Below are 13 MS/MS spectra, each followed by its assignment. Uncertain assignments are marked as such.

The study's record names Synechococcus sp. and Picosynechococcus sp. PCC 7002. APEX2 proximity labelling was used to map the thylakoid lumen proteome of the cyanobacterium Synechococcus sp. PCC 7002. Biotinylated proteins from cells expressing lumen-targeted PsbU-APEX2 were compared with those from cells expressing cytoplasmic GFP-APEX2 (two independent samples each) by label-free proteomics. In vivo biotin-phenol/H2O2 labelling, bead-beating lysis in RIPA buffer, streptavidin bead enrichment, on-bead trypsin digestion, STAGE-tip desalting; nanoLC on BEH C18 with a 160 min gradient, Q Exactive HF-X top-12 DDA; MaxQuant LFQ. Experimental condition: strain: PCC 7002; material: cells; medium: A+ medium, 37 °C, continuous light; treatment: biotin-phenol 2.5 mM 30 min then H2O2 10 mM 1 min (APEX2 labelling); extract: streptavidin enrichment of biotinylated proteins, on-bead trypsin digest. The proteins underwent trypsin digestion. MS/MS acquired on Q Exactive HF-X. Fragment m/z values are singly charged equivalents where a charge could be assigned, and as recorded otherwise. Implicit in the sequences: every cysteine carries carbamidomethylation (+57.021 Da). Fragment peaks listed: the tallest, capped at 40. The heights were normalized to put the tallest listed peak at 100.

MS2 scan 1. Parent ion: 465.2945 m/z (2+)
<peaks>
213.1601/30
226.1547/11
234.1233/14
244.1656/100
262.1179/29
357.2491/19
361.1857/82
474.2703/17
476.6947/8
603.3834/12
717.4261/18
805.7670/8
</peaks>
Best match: LVNFVIPK (prob. 0.99)
Modified residues: none
Theoretical neutral mass: 928.5746 Da
Source protein: Leucine--tRNA ligase (leuS, B1XP90)
Stretches of unproven order: L1-V2, P7-K8
Peak annotations: y2+ +PK (244.1656) | y3+ +I (357.2491) | y5+ +FV (603.3834) | y6+ +N (717.4261) | b2+ +LV (213.1601) | b4+ +NF (474.2703) | y2-H2O+ (226.1547) | int NF-CO (234.1233) | int NF (262.1179) | int VNF (361.1857)

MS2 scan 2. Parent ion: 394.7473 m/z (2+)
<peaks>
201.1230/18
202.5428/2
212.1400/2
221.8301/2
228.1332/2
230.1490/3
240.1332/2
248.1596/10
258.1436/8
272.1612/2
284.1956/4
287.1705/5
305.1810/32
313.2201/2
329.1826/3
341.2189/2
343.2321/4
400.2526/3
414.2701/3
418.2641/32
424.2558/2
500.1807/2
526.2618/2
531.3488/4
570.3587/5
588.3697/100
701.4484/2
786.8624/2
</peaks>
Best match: SLGILGTK (prob. 0.99)
Modified residues: none
Theoretical neutral mass: 787.4804 Da
Source protein: Large ribosomal subunit protein uL3 (rplC, B1XJT9)
Stretches of unproven order: T7-K8
Peak annotations: y2+ +TK (248.1596) | y3+ +G (305.1810) | y4+ +L (418.2641) | y5+ +I (531.3488) | y6+ +G (588.3697) | y7+ +L (701.4484) | b2+ +SL (201.1230) | b3+ +G (258.1436) | y3-H2O+ (287.1705) | y4-H2O+ (400.2526) | y6-H2O+ (570.3587) | b3-H2O+ (240.1332) | a3+ (230.1490) | int LGT (272.1612) | int LGI (284.1956) | int GILG (341.2189)

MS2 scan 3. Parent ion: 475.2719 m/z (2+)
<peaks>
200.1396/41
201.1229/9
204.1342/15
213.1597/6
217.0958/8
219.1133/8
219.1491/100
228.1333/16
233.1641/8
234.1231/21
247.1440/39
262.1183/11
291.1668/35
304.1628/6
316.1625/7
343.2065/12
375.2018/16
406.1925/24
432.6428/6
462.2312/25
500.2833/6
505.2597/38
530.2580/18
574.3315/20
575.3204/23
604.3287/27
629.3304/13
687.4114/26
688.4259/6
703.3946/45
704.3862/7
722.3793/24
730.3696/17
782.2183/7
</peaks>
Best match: FVVVVDSGK (prob. 0.99)
Modified residues: none
Theoretical neutral mass: 948.5280 Da
Source protein: Ribose-5-phosphate isomerase A (rpiA, B1XL11)
Stretches of unproven order: F1-V2, G8-K9
Peak annotations: y2+ +GK (204.1342) | y3+ +S (291.1668) | y4+ +D (406.1925) | y5+ +V (505.2597) | y6+ +V (604.3287) | y7+ +V (703.3946) | b2+ +FV (247.1440) | a2+ (219.1491)

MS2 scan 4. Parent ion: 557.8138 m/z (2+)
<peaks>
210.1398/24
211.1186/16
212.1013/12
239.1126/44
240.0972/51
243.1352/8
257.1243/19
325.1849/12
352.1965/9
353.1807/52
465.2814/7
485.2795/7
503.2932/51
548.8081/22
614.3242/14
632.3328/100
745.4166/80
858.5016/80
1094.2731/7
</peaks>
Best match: QQLLESQLR (prob. 0.99)
Modified residues: none
Theoretical neutral mass: 1113.6142 Da
Source protein: Phycobilisome rod-core linker polypeptide CpcG (cpcG, Q05238)
Stretches of unproven order: S6-R9
Peak annotations: y4+ (503.2932) | y5+ +E (632.3328) | y6+ +L (745.4166) | y7+ +L (858.5016) | b2+ +QQ (257.1243) | y4-H2O+ (485.2795) | y5-H2O+ (614.3242) | b2-H2O+ (239.1126) | b2-NH3+ (240.0972) | b3-H2O+ (352.1965) | b3-NH3+ (353.1807) | b4-H2O+ (465.2814) | p-H2O++ (548.8081) | int LE (243.1352)

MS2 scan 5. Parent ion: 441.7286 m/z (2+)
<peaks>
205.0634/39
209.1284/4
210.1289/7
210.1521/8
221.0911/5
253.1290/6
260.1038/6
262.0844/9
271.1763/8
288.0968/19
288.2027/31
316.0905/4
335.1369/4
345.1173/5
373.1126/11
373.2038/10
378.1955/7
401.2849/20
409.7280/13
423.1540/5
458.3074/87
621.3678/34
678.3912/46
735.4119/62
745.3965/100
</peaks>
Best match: M[+15.9949]GGYGLIR (prob. 0.99)
Modified residues: oxidation on M1
Theoretical neutral mass: 881.4429 Da
Stretches of unproven order: I7-R8
Peak annotations: y2+ +IR (288.2027) | y3+ +L (401.2849) | y4+ +G (458.3074) | y5+ +Y (621.3678) | y6+ +G (678.3912) | y7+ +G (735.4119) | b2+ +M[+15.9949]G (205.0634) | b3+ +G (262.0844) | y2-NH3+ (271.1763) | p-CH4SO++ (409.7280) | int GY (221.0911)

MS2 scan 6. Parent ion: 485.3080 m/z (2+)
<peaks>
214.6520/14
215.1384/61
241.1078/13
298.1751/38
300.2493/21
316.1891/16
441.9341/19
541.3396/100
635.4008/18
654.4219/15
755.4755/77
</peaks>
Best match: TLTLPLVGR (prob. 0.90)
Modified residues: none
Theoretical neutral mass: 968.6019 Da
Source protein: Valine--tRNA ligase (valS, A0A2P7EF40)
Stretches of unproven order: T1-L2, P5-R9
Peak annotations: y5+ (541.3396) | y6+ +L (654.4219) | y7+ +T (755.4755) | b2+ +TL (215.1384) | b3+ +T (316.1891) | b3-H2O+ (298.1751)

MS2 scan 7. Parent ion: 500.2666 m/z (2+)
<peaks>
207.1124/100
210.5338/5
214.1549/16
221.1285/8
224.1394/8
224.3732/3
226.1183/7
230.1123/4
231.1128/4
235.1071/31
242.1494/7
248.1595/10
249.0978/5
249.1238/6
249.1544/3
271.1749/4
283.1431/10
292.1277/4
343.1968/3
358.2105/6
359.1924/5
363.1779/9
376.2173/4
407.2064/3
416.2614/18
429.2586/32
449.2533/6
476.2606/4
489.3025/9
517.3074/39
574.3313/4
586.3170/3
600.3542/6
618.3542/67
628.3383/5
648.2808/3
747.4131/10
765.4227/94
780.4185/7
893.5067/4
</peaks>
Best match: AYFTTGALR (prob. 0.98)
Modified residues: none
Theoretical neutral mass: 998.5185 Da
Source protein: Allophycocyanin beta subunit (apcB, O68970)
Stretches of unproven order: A1-Y2, G6-R9
Peak annotations: y4+ (416.2614) | y5+ +T (517.3074) | y6+ +T (618.3542) | y7+ +F (765.4227) | b2+ +AY (235.1071) | y2-NH3+ (271.1749) | y7-H2O+ (747.4131) | a2+ (207.1124) | int FT-CO (221.1285) | int TGA (230.1123) | int FT-H2O (231.1128) | int GAL (242.1494) | int FT (249.1238) | int TGAL (343.1968)

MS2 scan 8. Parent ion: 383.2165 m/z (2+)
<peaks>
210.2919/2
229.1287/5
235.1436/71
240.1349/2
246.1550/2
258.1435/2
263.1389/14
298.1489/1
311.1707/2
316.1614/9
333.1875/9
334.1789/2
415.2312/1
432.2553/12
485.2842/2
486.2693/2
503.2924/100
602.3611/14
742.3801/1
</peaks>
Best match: YVAVSAR (prob. 0.99)
Modified residues: none
Theoretical neutral mass: 764.4181 Da
Source protein: Photosystem II assembly lipoprotein Ycf48 (ycf48, Q8RSW4)
Stretches of unproven order: A6-R7
Peak annotations: y2+ +AR (246.1550) | y3+ +S (333.1875) | y4+ +V (432.2553) | y5+ +A (503.2924) | y6+ +V (602.3611) | b2+ +YV (263.1389) | b3+ +A (334.1789) | y2-NH3+ (229.1287) | y5-H2O+ (485.2842) | y5-NH3+ (486.2693) | b3-H2O+ (316.1614) | b4-H2O+ (415.2312) | a2+ (235.1436) | int AVS-H2O (240.1349) | int AVS (258.1435)

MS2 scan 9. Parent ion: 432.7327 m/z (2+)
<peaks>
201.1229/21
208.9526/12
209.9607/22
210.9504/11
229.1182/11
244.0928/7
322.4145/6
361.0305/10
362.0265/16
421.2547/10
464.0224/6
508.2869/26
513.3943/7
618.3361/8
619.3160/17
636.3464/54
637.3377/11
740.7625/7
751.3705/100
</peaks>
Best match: LDNTVFR (prob. 0.45); alternatively IDQSFVR (prob. 0.20); alternatively none of these (prob. 0.35)
Peak annotations, taking the likeliest candidate: y3+ +VFR (421.2547) | y5+ +NT (636.3464) | y6+ +D (751.3705) | b2+ +LD (229.1182) | y5-H2O+ (618.3361) | y5-NH3+ (619.3160) | a2+ (201.1229)

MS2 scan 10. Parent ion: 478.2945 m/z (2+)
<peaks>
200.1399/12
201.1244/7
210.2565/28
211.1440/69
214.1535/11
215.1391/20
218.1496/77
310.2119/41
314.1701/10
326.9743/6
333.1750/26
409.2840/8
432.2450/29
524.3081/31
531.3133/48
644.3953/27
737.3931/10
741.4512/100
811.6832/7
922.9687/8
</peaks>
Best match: TIPIVVDAK (prob. 0.99)
Modified residues: none
Theoretical neutral mass: 954.5750 Da
Source protein: Gamma-glutamyl phosphate reductase (proA, B1XLA4)
Stretches of unproven order: T1-I2, A8-K9
Peak annotations: y2+ +AK (218.1496) | y3+ +D (333.1750) | y4+ +V (432.2450) | y5+ +V (531.3133) | y6+ +I (644.3953) | y7+ +P (741.4512) | b2+ +TI (215.1391) | y2-H2O+ (200.1399) | y2-NH3+ (201.1244) | int IP (211.1440) | int PIV (310.2119) | int VVD (314.1701) | int PIVV (409.2840) | int PIVVD (524.3081)

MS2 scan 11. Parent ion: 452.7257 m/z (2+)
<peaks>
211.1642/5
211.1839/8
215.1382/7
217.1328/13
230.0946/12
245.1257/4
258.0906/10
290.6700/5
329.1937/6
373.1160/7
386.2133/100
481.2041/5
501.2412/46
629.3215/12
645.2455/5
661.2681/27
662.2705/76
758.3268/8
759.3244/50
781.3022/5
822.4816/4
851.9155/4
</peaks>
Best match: none found

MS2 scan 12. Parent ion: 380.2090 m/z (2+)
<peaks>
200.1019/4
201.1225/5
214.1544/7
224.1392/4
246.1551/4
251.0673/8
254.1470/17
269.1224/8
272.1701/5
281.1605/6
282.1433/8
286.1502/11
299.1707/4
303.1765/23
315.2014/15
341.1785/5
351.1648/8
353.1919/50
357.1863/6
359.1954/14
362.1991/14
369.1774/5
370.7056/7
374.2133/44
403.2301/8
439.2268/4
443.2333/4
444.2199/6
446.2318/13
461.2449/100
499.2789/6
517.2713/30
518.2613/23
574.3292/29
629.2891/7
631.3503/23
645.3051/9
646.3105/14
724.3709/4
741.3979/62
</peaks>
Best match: QGLSAQR (prob. 0.95)
Modified residues: none
Theoretical neutral mass: 758.4035 Da
Source protein: Photosystem I reaction center subunit XI (psaL, Q54753)
Stretches of unproven order: Q6-R7
Peak annotations: y2+ +QR (303.1765) | y3+ +A (374.2133) | y4+ +S (461.2449) | y5+ +L (574.3292) | y6+ +G (631.3503) | b3+ +QGL (299.1707) | y2-NH3+ (286.1502) | y3-NH3+ (357.1863) | y4-H2O+ (443.2333) | y4-NH3+ (444.2199) | b3-H2O+ (281.1605) | b3-NH3+ (282.1433) | b4-NH3+ (369.1774) | b5-H2O+ (439.2268) | int AQ (200.1019) | int LS (201.1225)

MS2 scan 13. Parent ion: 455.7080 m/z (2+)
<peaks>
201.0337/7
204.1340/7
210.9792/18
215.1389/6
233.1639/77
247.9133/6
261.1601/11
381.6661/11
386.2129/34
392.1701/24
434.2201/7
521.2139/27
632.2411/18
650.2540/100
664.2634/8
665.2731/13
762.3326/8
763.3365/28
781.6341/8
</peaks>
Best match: FLEEGCR (prob. 0.85); alternatively none of these (prob. 0.15)
Modified residues: only the fixed ones
Theoretical neutral mass: 909.4015 Da
Source protein: Circadian clock oscillator protein KaiC (kaiC, Q6L8L5)
Stretches of unproven order: G5-R7
Peak annotations: y3+ +GCR (392.1701) | y4+ +E (521.2139) | y5+ +E (650.2540) | y6+ +L (763.3365) | b2+ +FL (261.1601) | y5-H2O+ (632.2411) | a2+ (233.1639)